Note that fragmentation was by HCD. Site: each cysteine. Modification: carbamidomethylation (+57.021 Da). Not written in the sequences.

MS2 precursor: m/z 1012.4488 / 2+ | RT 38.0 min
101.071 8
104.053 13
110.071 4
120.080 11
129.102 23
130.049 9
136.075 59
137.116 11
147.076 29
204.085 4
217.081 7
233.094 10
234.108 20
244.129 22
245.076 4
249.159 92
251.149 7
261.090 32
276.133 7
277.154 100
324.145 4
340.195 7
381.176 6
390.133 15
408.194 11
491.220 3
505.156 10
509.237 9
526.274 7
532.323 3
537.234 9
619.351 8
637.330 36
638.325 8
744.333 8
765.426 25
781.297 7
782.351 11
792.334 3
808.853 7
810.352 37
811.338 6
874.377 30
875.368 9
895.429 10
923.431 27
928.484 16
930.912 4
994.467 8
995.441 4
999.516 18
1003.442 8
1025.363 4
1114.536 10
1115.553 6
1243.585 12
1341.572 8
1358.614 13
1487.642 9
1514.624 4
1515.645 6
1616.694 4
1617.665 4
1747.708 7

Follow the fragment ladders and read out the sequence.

A precursor at m/z 1012.4488 with charge 2+ means a neutral mass of 2022.883 Da.

Start at 19.018 (water plus a proton) and follow the y series from the C-terminus:
y1 147.076: +128.058 = Q
y2 234.108: +87.032 = S
y3 381.176: +147.068 = F
y4 509.237: +128.061 = Q
y5 637.330: +128.093 = K
y6 765.426: +128.096 = K
y7 928.484: +163.058 = Y
y8 999.516: +71.032 = A
y9 1114.536: +115.020 = D
y10 1243.585: +129.049 = E
y11 1358.614: +115.029 = D
y12 1487.642: +129.028 = E
y13 1616.694: +129.052 = E
The whole peptide (MH+) lies 407.20 above the last y ion, matching an unread stretch

b ions in order from the N-terminus, measured from a proton (1.007):
b2 277.154: +276.147 = a gap consistent with L/I + Y
b3 408.194: +131.040 = M
b4 537.234: +129.040 = E
b6 781.297: +244.063 = a gap consistent with D + E
b8 1025.363: +244.066 = a gap consistent with D + E
b? 1515.645: +490.282 = an unread stretch

Sequence with mass gaps: [276.147 Da]MEEDEDAYKKQFSQ.

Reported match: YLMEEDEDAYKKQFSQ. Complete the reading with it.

- YL: calculated 276.147, observed 276.147
Whole peptide: calculated 2022.888 Da, measured 2022.883.

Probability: 0.99
Identified fragments:
| m/z | ion |
|---|---|
| 277.154 | b2 |
| 249.159 | a2 |
| 136.075 | immonium Y |
| 637.330 | y5 |
| 261.090 | ME internal |
| 874.377 | y14^2+ |
| 147.076 | y1 |
| 765.426 | y6 |
| 234.108 | y2 |
| 999.516 | y8 |
| 928.484 | y7 |
| 390.133 | MEE internal |
| 1358.614 | y11 |
| 104.053 | immonium M |
| 1243.585 | y10 |
| 408.194 | b3 |
| 120.080 | immonium F |
| 505.156 | MEED internal |
| 1114.536 | y9 |
| 233.094 | ME-CO internal |
| 537.234 | b4 |
| 130.049 | y1-NH3 |
| 1487.642 | y12 |
| 509.237 | y4 |
| 1341.572 | y11-NH3 |
| 1003.442 | parent-H2O^2+ |
| 101.071 | immonium Q |
| 744.333 | y12^2+ |
| 808.853 | y13^2+ |
| 276.133 | QF internal |
| 217.081 | y2-NH3 |
| 781.297 | b6 |
| 381.176 | y3 |
| 1515.645 | b12 |
| 930.912 | y15^2+ |
| 245.076 | ED internal |
| 1616.694 | y13 |
| 1025.363 | b8 |
| 532.323 | KKQF internal |
| 491.220 | y4-H2O |